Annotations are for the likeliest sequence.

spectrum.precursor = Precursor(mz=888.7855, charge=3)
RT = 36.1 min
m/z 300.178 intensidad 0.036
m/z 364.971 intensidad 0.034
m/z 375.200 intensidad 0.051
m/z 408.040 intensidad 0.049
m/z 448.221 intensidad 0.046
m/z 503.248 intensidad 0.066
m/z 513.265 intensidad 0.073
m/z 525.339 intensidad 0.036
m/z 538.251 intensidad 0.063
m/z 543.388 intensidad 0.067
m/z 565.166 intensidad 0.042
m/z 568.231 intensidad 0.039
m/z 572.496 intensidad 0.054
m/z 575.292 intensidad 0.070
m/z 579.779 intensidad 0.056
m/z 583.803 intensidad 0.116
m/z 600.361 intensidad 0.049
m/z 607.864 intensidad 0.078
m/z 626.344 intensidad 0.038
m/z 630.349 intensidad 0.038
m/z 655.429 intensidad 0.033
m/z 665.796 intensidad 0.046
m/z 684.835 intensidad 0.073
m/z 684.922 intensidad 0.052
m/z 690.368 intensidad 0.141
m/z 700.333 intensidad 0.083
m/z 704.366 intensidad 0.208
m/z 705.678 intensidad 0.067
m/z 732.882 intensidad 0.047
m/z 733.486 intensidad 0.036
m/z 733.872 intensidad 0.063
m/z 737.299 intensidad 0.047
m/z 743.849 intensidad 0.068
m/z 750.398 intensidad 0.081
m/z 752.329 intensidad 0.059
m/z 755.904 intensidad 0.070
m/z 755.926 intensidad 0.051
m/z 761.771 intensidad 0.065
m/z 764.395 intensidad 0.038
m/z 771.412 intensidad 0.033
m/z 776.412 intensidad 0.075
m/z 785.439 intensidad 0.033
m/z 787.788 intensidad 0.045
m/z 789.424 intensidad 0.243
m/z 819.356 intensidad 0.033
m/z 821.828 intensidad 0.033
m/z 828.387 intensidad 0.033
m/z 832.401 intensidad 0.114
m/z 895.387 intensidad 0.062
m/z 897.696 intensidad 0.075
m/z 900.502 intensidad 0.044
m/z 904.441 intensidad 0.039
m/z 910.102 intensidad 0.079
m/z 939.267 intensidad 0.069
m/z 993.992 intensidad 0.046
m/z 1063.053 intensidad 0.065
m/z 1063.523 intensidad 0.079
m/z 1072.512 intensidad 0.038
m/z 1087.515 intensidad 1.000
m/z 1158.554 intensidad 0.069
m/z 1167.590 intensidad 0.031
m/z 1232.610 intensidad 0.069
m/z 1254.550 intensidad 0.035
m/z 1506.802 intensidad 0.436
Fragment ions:
mz,ion
503.248,y4+
832.401,y7+ +TNN
1087.515,y10+ +PSA
1158.554,y11+ +A
579.779,y11++
993.992,y18++
1232.610,y22++
583.803,b10++
704.366,b12++ +IQ
1506.802,b13+ +V
789.424,b14++ +A
684.835,y13-NH3++
1063.053,y19-H2O++
1063.523,y19-NH3++
575.292,b10-NH3++
Peptide call: ISASYRDPYLIQVAPSATNNNDVR, good
Modified residues: none | Calculated monoisotopic mass: 2663.3303 Da | Mass error: +1.6 ppm | Bond coverage: 8 of 23 | Source protein: TonB-dependent receptor (CCNA_00451, A0A0H3C3S0) | Position in protein: 928-951 | Species: Caulobacter vibrioides | Neutral mass: 2663.335 Da | Residues whose order the peaks leave open: I1-S2, A3-R6, D7-L10, I11-Q12, P15-A17, T18-N20, N21-R24

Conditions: This one is from Caulobacter vibrioides NA1000. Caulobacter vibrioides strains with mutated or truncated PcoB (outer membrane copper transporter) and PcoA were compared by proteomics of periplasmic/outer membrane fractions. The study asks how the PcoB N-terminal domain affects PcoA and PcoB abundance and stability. Sample conditions: strain: NA1000; medium: PYE. Digestion protease: trypsin. Data acquired on timsTOF Pro.